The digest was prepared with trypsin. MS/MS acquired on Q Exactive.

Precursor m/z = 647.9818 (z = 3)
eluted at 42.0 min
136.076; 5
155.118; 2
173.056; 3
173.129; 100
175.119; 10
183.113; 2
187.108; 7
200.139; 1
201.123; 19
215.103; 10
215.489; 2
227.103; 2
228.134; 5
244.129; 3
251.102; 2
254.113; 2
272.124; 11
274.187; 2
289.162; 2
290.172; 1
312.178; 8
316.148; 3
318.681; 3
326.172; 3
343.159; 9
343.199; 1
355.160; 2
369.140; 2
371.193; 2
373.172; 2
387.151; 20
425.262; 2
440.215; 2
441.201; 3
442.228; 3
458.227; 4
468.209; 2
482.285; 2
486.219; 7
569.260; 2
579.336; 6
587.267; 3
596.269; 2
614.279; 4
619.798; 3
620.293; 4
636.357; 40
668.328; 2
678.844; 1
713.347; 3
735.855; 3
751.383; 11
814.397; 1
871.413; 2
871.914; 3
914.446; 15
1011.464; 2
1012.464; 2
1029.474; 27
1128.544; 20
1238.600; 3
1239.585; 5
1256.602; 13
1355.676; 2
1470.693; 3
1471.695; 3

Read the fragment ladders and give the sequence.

The precursor ion (m/z 647.9818, charge 3+) has a neutral mass of 1940.924 Da.

The y ladder begins at 19.018 (water plus a proton) and is read from the C-terminus:
y1 175.119: +156.101 = R
y2 312.178: +137.059 = H
y3 425.262: +113.084 = L/I
y4 482.285: +57.023 = G
y5 579.336: +97.051 = P
y6 636.357: +57.021 = G
y7 751.383: +115.026 = D
y8 914.446: +163.063 = Y
y9 1029.474: +115.028 = D
y10 1128.544: +99.070 = V
y11 1256.602: +128.058 = Q
y12 1355.676: +99.074 = V
y13 1470.693: +115.017 = D
How far from the last y ion to MH+? 471.24 = an unread stretch

Here is the b series, read from the N-terminus and starting from a proton (1.007):
b2 201.123: +200.116 = a gap that fits L/I + S, or T + V (order open)
b3 316.148: +115.025 = D
b4 373.172: +57.024 = G
b6 587.267: +214.095 = a gap that fits D + V (order open)
b8 814.397: +227.130 = a gap that fits A + R, or L/I + N, or Q + V (order open)

Given the precursor mass, the b ion at 373.172 and the y ion at 1470.693 break bonds that are 99.07 apart: V

So far the sequence reads [200.116]DGVDVQVDYDGPGLHR, with masses in place of the unread parts. Leu and Ile weigh the same, so both are written L.

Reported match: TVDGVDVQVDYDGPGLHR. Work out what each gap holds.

200.116 = TV (calculated 200.116)
Calculated mass 1940.923 Da; observed 1940.924 Da.

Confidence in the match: 0.99
Ions assigned: 136.076 Y immonium, 173.056 internal DG, 173.129 a2, 175.119 y1, 183.113 b2-H2O, 187.108 internal VD-CO, 200.139 internal VQ-CO, 201.123 b2, 215.103 internal VD, 228.134 internal VQ, 272.124 internal VDG, 290.172 y5²⁺, 312.178 y2, 316.148 b3, 318.681 y6²⁺, 343.159 internal DVQ, 355.160 b4-H2O, 371.193 internal VDGV, 373.172 b4, 387.151 internal DGVD, 425.262 y3, 442.228 internal VDVQ, 482.285 y4, 569.260 b6-H2O, 579.336 y5, 587.267 b6, 619.798 y11-H2O²⁺, 620.293 y11-NH3²⁺, 636.357 y6, 668.328 b7-H2O, 735.855 y13²⁺, 751.383 y7, 814.397 b8, 871.413 y16²⁺, 871.914 y16²⁺ M+1, 914.446 y8, 1011.464 b10-NH3, 1029.474 y9, 1128.544 y10, 1238.600 y11-H2O, 1239.585 y11-NH3, 1256.602 y11, 1355.676 y12, 1470.693 y13, 1471.695 y13 M+1